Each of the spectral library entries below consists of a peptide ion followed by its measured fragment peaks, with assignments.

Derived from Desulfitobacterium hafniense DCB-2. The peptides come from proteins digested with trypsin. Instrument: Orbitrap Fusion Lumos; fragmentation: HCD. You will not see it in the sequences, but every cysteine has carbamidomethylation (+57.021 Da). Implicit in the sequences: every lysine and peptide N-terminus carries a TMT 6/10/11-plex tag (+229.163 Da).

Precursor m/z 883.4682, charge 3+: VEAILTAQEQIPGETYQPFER
pic 101.071 intensité 6 <imm Q>
pic 145.098 intensité 4 <int TA-CO>
pic 155.082 intensité 9 <int PG>
pic 173.093 intensité 6 <int TA>
pic 175.120 intensité 12 <y1>
pic 178.250 intensité 3
pic 197.129 intensité 7
pic 200.104 intensité 8 <int AQ>
pic 213.088 intensité 3
pic 217.134 intensité 3 <int PF-CO>
pic 230.171 intensité 5 <cleaved tag>
pic 240.099 intensité 10 <int QE-H2O>
pic 241.083 intensité 10
pic 245.129 intensité 3 <int PF>
pic 258.109 intensité 12 <int QE>
pic 284.125 intensité 12 <int PGE>
pic 301.152 intensité 4 <int TAQ>
pic 301.245 intensité 3 <a1>
pic 329.147 intensité 3 <int AQE>
pic 329.240 intensité 7 <b1>
pic 367.163 intensité 7
pic 368.158 intensité 5 <int QEQ-H2O>
pic 374.173 intensité 4 <int PFE>
pic 378.248 intensité 3
pic 385.173 intensité 8 <int PGET>
pic 386.169 intensité 3 <int QEQ>
pic 419.767 intensité 18
pic 428.773 intensité 7
pic 441.289 intensité 4
pic 455.286 intensité 7
pic 458.283 intensité 17 <b2>
pic 501.326 intensité 5 <a3>
pic 520.242 intensité 5
pic 529.321 intensité 48 <b3>
pic 530.227 intensité 3
pic 531.258 intensité 10 <y4-NH3>
pic 548.285 intensité 26 <y4>
pic 565.264 intensité 4
pic 614.410 intensité 8 <a4>
pic 642.405 intensité 80 <b4>
pic 659.318 intensité 3 <y5-NH3>
pic 676.296 intensité 7 <int PGETYQ>
pic 676.344 intensité 6 <y5>
pic 727.495 intensité 3 <a5>
pic 755.489 intensité 57 <b5>
pic 812.511 intensité 6
pic 838.527 intensité 25 <b6-H2O>
pic 839.407 intensité 10 <y6>
pic 856.537 intensité 31 <b6>
pic 909.564 intensité 18 <b7-H2O>
pic 927.575 intensité 13 <b7>
pic 940.455 intensité 16 <y7>
pic 944.601 intensité 5
pic 1055.634 intensité 11 <b8>
pic 1069.499 intensité 5 <y8>
pic 1126.519 intensité 18 <y9>
pic 1179.548 intensité 4
pic 1184.676 intensité 10 <b9>
pic 1201.703 intensité 3
pic 1205.562 intensité 4 <y10-H2O>
pic 1206.552 intensité 5 <y10-NH3>
pic 1223.572 intensité 100 <y10>
pic 1312.735 intensité 6 <b10>
pic 1336.656 intensité 5 <y11>
How sure: 99%

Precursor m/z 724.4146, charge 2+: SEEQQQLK
pic 159.134 intensité 3
pic 173.150 intensité 5
pic 175.157 intensité 3
pic 176.160 intensité 8
pic 178.254 intensité 16
pic 186.153 intensité 4
pic 188.160 intensité 12
pic 230.171 intensité 100 <cleaved tag>
pic 230.177 intensité 4
pic 240.099 intensité 7
pic 257.125 intensité 6 <int QQ>
pic 289.208 intensité 12 <a1>
pic 313.245 intensité 3
pic 317.203 intensité 19 <b1>
pic 368.157 intensité 5
pic 376.277 intensité 54 <y1>
pic 385.184 intensité 3 <int QQQ>
pic 418.252 intensité 19 <a2>
pic 446.246 intensité 36 <b2>
pic 489.362 intensité 34 <y2>
pic 547.294 intensité 22 <a3>
pic 575.289 intensité 46 <b3>
pic 592.316 intensité 7
pic 599.410 intensité 4 <y3-H2O>
pic 600.394 intensité 6 <y3-NH3>
pic 617.421 intensité 24 <y3>
pic 660.397 intensité 5
pic 675.353 intensité 15 <a4>
pic 703.348 intensité 45 <b4>
pic 715.409 intensité 12 <precursor-H2O^2>
pic 715.900 intensité 21 <precursor-NH3^2>
pic 720.375 intensité 12
pic 728.452 intensité 7 <y4-NH3>
pic 745.479 intensité 21 <y4>
pic 803.412 intensité 16 <a5>
pic 813.395 intensité 4 <b5-H2O>
pic 831.407 intensité 46 <b5>
pic 848.433 intensité 16
pic 856.512 intensité 8 <y5-NH3>
pic 873.538 intensité 14 <y5>
pic 931.469 intensité 17 <a6>
pic 942.442 intensité 3 <b6-NH3>
pic 959.466 intensité 60 <b6>
pic 984.571 intensité 3 <y6-H2O>
pic 1002.580 intensité 19 <y6>
pic 1027.527 intensité 4
pic 1044.552 intensité 8 <a7>
pic 1072.550 intensité 30 <b7>
pic 1090.560 intensité 9
pic 1113.615 intensité 3 <y7-H2O>
pic 1131.623 intensité 10 <y7>
pic 1133.561 intensité 4
pic 1201.629 intensité 5
pic 1218.655 intensité 24
pic 1254.659 intensité 4
pic 1255.643 intensité 4
pic 1260.669 intensité 4
pic 1271.684 intensité 7
pic 1272.670 intensité 21
pic 1275.678 intensité 11
pic 1289.693 intensité 67
pic 1290.691 intensité 79
pic 1292.701 intensité 28
pic 1293.698 intensité 35
How sure: 99%

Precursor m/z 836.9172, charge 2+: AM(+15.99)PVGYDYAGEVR
pic 102.318 intensité 4
pic 103.158 intensité 4
pic 105.464 intensité 5
pic 105.523 intensité 5
pic 107.086 intensité 5
pic 109.363 intensité 5
pic 110.061 intensité 5
pic 113.047 intensité 4
pic 113.102 intensité 5
pic 113.151 intensité 4
pic 114.949 intensité 4
pic 119.848 intensité 5
pic 125.139 intensité 5
pic 136.076 intensité 17 <imm Y>
pic 153.820 intensité 7
pic 158.094 intensité 6 <y1-NH3>
pic 170.077 intensité 7
pic 174.375 intensité 6
pic 175.120 intensité 21 <y1>
pic 178.253 intensité 100
pic 193.908 intensité 7
pic 230.171 intensité 67 <cleaved tag>
pic 270.808 intensité 8
pic 273.213 intensité 21 <a1>
pic 274.188 intensité 33 <y2>
pic 301.208 intensité 24 <b1>
pic 327.780 intensité 8
pic 338.817 intensité 9
pic 341.627 intensité 8
pic 347.811 intensité 7
pic 356.251 intensité 13
pic 361.656 intensité 9
pic 376.277 intensité 20
pic 384.247 intensité 9 <b2-CH4SO>
pic 408.943 intensité 7
pic 487.311 intensité 14
pic 489.290 intensité 12
pic 532.025 intensité 8
pic 546.384 intensité 11
pic 580.366 intensité 8 <b4-CH4SO>
pic 590.338 intensité 11
pic 599.465 intensité 11
pic 617.579 intensité 8
pic 644.365 intensité 10 <b4>
pic 694.354 intensité 49 <y6>
pic 715.423 intensité 15
pic 762.410 intensité 9
pic 772.481 intensité 32
pic 804.917 intensité 64 <precursor-CH4SO^2>
pic 901.484 intensité 15
pic 915.481 intensité 36 <b7-CH4SO>
pic 1029.469 intensité 10 <y9>
pic 1128.546 intensité 10 <y10>
pic 1223.582 intensité 12
pic 1225.589 intensité 30 <y11>
pic 1308.627 intensité 22 <y12-CH4SO>
pic 1453.714 intensité 24
pic 1492.733 intensité 9
How sure: 99%

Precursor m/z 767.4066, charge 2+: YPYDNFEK
pic 136.076 intensité 4 <imm Y>
pic 173.150 intensité 5
pic 175.120 intensité 2
pic 175.157 intensité 2
pic 176.160 intensité 5
pic 184.098 intensité 1
pic 186.154 intensité 5
pic 188.161 intensité 7
pic 229.168 intensité 2
pic 229.187 intensité 2
pic 230.078 intensité 1 <int DN>
pic 230.171 intensité 100 <cleaved tag>
pic 233.130 intensité 7 <int PY-CO>
pic 247.198 intensité 4
pic 261.125 intensité 3 <int PY>
pic 358.267 intensité 2 <y1-H2O>
pic 365.241 intensité 30 <a1>
pic 376.152 intensité 6 <int PYD>
pic 376.278 intensité 18 <y1>
pic 393.236 intensité 31 <b1>
pic 430.289 intensité 4
pic 445.174 intensité 1
pic 458.284 intensité 6
pic 487.310 intensité 2 <y2-H2O>
pic 490.196 intensité 4 <int PYDN>
pic 490.289 intensité 2 <b2>
pic 505.321 intensité 12 <y2>
pic 592.243 intensité 1
pic 609.269 intensité 3
pic 625.358 intensité 2 <a3>
pic 637.264 intensité 3 <int PYDNF>
pic 652.390 intensité 9 <y3>
pic 653.353 intensité 2 <b3>
pic 717.422 intensité 4
pic 749.405 intensité 2 <y4-NH3>
pic 749.437 intensité 2
pic 785.426 intensité 2
pic 864.433 intensité 2 <y5-NH3>
pic 881.460 intensité 11 <y5>
pic 882.423 intensité 5 <b5>
pic 912.413 intensité 2
pic 983.450 intensité 3
pic 984.450 intensité 3
pic 986.460 intensité 2
pic 1001.497 intensité 3 <a6>
pic 1005.513 intensité 4
pic 1029.491 intensité 2 <b6>
pic 1044.523 intensité 8 <y6>
pic 1054.508 intensité 1
pic 1055.493 intensité 1
pic 1076.576 intensité 17
pic 1123.566 intensité 2 <y7-H2O>
pic 1124.552 intensité 3 <y7-NH3>
pic 1130.539 intensité 1 <a7>
pic 1141.576 intensité 40 <y7>
pic 1158.534 intensité 3 <b7>
pic 1176.545 intensité 2
pic 1275.708 intensité 1
pic 1276.708 intensité 2
pic 1304.643 intensité 4
pic 1358.662 intensité 2
pic 1375.688 intensité 6
pic 1376.688 intensité 8
pic 1378.690 intensité 5
How sure: 99%

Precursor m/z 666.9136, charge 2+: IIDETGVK
pic 110.072 intensité 1
pic 157.134 intensité 1
pic 173.150 intensité 4
pic 175.119 intensité 2
pic 175.157 intensité 3
pic 176.160 intensité 5
pic 178.251 intensité 6
pic 186.153 intensité 6
pic 188.160 intensité 7
pic 201.124 intensité 1 <int ID-CO>
pic 218.150 intensité 2
pic 229.119 intensité 2 <int ID>
pic 229.167 intensité 2
pic 229.187 intensité 2
pic 230.171 intensité 100 <cleaved tag>
pic 230.178 intensité 4
pic 245.077 intensité 1 <int DE>
pic 315.260 intensité 31 <a1>
pic 342.271 intensité 3
pic 343.256 intensité 37 <b1>
pic 359.241 intensité 1
pic 376.277 intensité 33 <y1>
pic 385.137 intensité 2
pic 398.260 intensité 2
pic 403.148 intensité 1 <int DETG>
pic 428.345 intensité 3 <a2>
pic 432.246 intensité 1
pic 456.340 intensité 13 <b2>
pic 473.367 intensité 2
pic 475.346 intensité 6 <y2>
pic 499.383 intensité 2
pic 532.368 intensité 16 <y3>
pic 571.367 intensité 39 <b3>
pic 633.416 intensité 15 <y4>
pic 644.900 intensité 2
pic 657.908 intensité 2 <precursor-H2O^2>
pic 672.415 intensité 6 <a4>
pic 700.411 intensité 15 <b4>
pic 744.448 intensité 6 <y5-H2O>
pic 757.431 intensité 2
pic 762.458 intensité 19 <y5>
pic 773.463 intensité 4 <a5>
pic 801.458 intensité 8 <b5>
pic 814.452 intensité 2
pic 833.448 intensité 1
pic 840.468 intensité 3 <b6-H2O>
pic 858.480 intensité 16 <b6>
pic 877.486 intensité 16 <y6>
pic 901.484 intensité 2
pic 921.509 intensité 2
pic 929.553 intensité 5 <a7>
pic 957.548 intensité 9 <b7>
pic 974.488 intensité 2
pic 975.559 intensité 4
pic 990.570 intensité 24 <y7>
pic 1000.553 intensité 1
pic 1103.654 intensité 8
pic 1131.669 intensité 1
pic 1157.673 intensité 4
pic 1160.680 intensité 3
pic 1174.693 intensité 20
pic 1175.691 intensité 26
pic 1177.700 intensité 14
pic 1178.699 intensité 18
How sure: 99%